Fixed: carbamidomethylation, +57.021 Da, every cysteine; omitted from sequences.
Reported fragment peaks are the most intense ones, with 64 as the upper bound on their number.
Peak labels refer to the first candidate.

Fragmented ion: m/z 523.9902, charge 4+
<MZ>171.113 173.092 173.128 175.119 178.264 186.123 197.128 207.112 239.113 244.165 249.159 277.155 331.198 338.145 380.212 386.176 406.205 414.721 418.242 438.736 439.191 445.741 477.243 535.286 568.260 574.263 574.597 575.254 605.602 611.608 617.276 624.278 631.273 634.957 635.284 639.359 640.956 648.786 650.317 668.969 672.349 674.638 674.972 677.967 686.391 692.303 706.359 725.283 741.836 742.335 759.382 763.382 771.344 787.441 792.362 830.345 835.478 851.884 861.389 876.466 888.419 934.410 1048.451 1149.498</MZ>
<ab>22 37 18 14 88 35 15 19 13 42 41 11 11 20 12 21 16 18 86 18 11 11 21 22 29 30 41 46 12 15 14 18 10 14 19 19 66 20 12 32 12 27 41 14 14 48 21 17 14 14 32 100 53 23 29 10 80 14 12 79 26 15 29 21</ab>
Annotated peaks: 244.165 [y2], 331.198 [y3], 535.286 [y5], 672.349 [y6], 759.382 [y7], 888.419 [y8], 1048.451 [y9], 1149.498 [y10], 575.254 [y10++], 648.786 [y11++], 692.303 [y12++], 741.836 [y13++], 792.362 [y14++], 574.263 [y15+++], 640.956 [y17+++], 674.638 [y18+++], 173.092 [b2], 851.884 [y15-H2O++], 338.145 [int. AEH], 439.191 [int. TAEH], 574.597 [y15+++ iso1], 674.972 [y18+++ iso1], 742.335 [y13++ iso1]
Putative IDs:
- ATAEHTVSFTCESHGFSPK, 99%
Modified residues: only the fixed ones
Elemental formula: C90H133N25O31S
Calculated monoisotopic mass: 2091.9320 Da
Backbone bonds with an ion: 15 of 18
Stretches of unproven order: A3-E4, G15-F16, P18-K19

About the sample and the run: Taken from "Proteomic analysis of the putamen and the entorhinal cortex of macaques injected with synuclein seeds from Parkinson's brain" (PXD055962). Experimental condition: organism: Papio (baboon). Protein digestion was performed with trypsin. MS2 spectra: HCD, acquired on Orbitrap Fusion Lumos.